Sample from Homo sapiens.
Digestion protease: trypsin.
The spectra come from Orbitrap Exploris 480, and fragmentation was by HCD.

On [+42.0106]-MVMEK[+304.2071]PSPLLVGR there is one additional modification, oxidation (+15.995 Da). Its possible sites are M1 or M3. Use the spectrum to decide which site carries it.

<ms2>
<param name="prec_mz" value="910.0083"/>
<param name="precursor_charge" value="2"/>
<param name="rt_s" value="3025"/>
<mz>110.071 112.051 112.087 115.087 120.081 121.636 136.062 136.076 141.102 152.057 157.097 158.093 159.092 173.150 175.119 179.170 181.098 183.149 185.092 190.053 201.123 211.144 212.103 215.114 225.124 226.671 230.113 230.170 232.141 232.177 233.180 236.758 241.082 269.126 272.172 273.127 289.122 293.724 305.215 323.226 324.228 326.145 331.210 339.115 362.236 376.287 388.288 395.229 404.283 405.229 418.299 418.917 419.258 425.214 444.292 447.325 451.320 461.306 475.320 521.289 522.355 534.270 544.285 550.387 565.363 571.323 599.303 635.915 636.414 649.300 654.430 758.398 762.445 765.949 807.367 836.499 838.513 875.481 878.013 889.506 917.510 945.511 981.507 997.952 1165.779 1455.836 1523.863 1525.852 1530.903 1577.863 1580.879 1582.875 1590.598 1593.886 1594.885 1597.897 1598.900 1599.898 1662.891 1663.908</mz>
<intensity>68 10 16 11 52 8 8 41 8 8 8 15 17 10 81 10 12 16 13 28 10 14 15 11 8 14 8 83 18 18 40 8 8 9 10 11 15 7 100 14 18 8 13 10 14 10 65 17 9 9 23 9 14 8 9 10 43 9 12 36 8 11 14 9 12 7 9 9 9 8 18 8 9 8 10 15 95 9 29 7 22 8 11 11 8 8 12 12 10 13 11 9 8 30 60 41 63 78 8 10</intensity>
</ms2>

The modified residue is M1: [+42.0106]-M[+15.9949]VMEK[+304.2071]PSPLLVGR. M1 fits b1 at 190.053, b2 at 289.122 and y11 at 1530.903; the alternative, M3, fails to.

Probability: 99%
Matched peaks: y1 at 175.119, y2 at 232.141, y3 at 331.210, y4 at 444.292, y6 at 654.430, y8 at 838.513, y9^2+ at 635.915, y11 at 1530.903, y11^2+ at 765.949, b1 at 190.053, b2 at 289.122, b5 at 981.507, y1-NH3 at 158.093, y2-NH3 at 215.114, b2-CH4SO at 225.124, b5-CH4SO at 917.510, precursor-CH4SO^2+ at 878.013, Imm-R-NH3 at 112.087, whole tag at 305.215, y9^2+ isotope at 636.414